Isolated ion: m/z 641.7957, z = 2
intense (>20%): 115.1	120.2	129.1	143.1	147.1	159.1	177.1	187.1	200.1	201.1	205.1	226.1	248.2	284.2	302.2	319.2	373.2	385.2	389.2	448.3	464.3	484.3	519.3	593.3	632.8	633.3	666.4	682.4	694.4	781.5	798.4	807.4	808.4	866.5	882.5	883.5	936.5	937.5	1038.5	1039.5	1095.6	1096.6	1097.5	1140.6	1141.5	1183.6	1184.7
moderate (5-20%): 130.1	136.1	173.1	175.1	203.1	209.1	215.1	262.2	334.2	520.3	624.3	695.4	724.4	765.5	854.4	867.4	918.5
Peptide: AAGFEITESDDK
How sure: 0.99
PTMs: none
Molecular formula: C54H83N13O23
Bonds covered: 9 of 11
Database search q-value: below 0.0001
Source protein: Signal recognition particle, subunit SRP19 (SRP19) (Nmar_0519, A9A202)
Position in protein: 46-57
Taxon: Nitrosopumilus maritimus
Measured neutral mass: 1281.577 Da
Identified fragments:
ion	m/z
a(2)	115.1
F immonium	120.2
y(1)-H2O	129.1
b(2)	143.1
y(1)	147.1
b(3)	200.1
y(2)	262.2
a(4)	319.2
a(5)	448.3
y(4)	464.3
y(5)	593.3
prec-H2O++	632.8
y(6)	694.4
y(6) isotope	695.4
y(7)	807.4
y(7) isotope	808.4
y(8)	936.5
y(10)	1140.6
y(10) isotope	1141.5

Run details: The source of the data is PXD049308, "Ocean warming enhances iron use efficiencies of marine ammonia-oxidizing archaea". The sample was obtained from Nitrosopumilus maritimus SCM1. Conditions of this sample: strain: SCM1; material: whole cells; medium: trace metal clean medium with 1 mM ammonia. Digestion protease: trypsin. Spectra were acquired on Orbitrap Fusion. The fragment scans are low resolution (about ±0.5 m/z).